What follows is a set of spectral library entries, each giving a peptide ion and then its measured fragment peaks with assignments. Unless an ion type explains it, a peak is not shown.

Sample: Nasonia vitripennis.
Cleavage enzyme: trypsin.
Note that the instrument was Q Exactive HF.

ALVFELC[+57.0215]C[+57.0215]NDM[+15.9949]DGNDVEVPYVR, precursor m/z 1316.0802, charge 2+
185.128 5 b2
247.143 2 internal-VF
274.187 3 y2
277.118 4 internal-FE
284.196 6 b3
376.188 3 internal-VFE
390.201 3 internal-FEL
431.264 2 b4
437.249 3 y3
517.276 3 y4-NH3
532.309 2 a5
534.303 100 y4
560.308 8 b5
633.372 20 y5
673.395 3 b6
762.413 15 y6
833.420 2 b7
861.482 9 y7
976.507 5 y8
1090.552 2 y9
1147.570 10 y10
1222.530 2 b10
1262.612 5 y11
1345.644 2 y12-CH4SO
1409.645 4 y12
1524.670 4 y13
1574.703 3 y14-CH4SO
1638.694 5 y14
1734.743 4 y15-CH4SO
1798.745 7 y15
1941.755 2 y16-NH3
1958.778 8 y16
2007.858 3 y17-CH4SO
2071.864 4 y17
Est. probability: 99%

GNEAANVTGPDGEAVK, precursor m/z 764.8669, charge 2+
129.102 14 y1-H2O
130.086 5 y1-NH3
147.113 9 y1
155.044 6 b2-NH3
172.071 20 b2
201.088 4 internal-EA
244.092 4 internal-NE
246.182 4 y2
257.124 3 internal-AAN
284.087 12 b3-NH3
297.121 3 internal-NEA-H2O
301.114 21 b3
315.130 5 internal-NEA
317.218 7 y3
327.130 7 internal-GPDG
355.124 19 b4-NH3
372.151 11 b4
443.188 9 b5
503.283 17 y5
540.204 15 b6-NH3
639.272 16 b7-NH3
656.299 11 b7
715.361 18 y7
740.321 6 b8-NH3
757.349 3 b8
772.382 50 y8
855.423 4 y9-H2O
873.430 100 y9
972.498 30 y10
1069.522 4 y11-NH3
1086.543 37 y11
1157.580 29 y12
1228.617 12 y13
Est. probability: 99%

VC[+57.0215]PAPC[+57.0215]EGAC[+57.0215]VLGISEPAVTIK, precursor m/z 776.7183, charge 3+
232.112 26 a2
260.106 53 b2
361.245 23 y3
428.193 23 b4
628.405 57 y6
757.455 18 y7
844.480 73 y8
957.574 20 y9
1014.582 100 y10
1102.395 23 b10
1127.669 29 y11
Est. probability: 99%

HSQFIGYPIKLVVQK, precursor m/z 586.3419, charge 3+
129.102 63 y1-H2O
130.086 17 y1-NH3
136.076 100 immonium Y
143.118 13 internal-IG-CO
147.113 25 y1
171.113 9 internal-IG
183.149 23 internal-PI-CO
185.165 29 internal-LV-CO
211.144 9 internal-PI
213.160 15 internal-LV
216.098 17 internal-SQ
225.098 15 b2
228.134 9 internal-VQ
257.162 8 y2-H2O
258.144 11 y2-NH3
275.171 6 y2
462.816 21 y8^2+
473.311 7 y4
500.228 19 b4
551.389 10 internal-PIKLV
580.671 9 precursor-NH3^3+
613.305 10 b5
642.858 8 b11^2+
650.461 15 internal-PIKLVV
652.320 9 b6-H2O
670.330 42 b6
714.489 24 y6
805.400 11 a7
815.380 10 b7-H2O
827.574 8 y7
833.393 37 b7
924.627 28 y8
1043.528 10 b9
Est. probability: 99%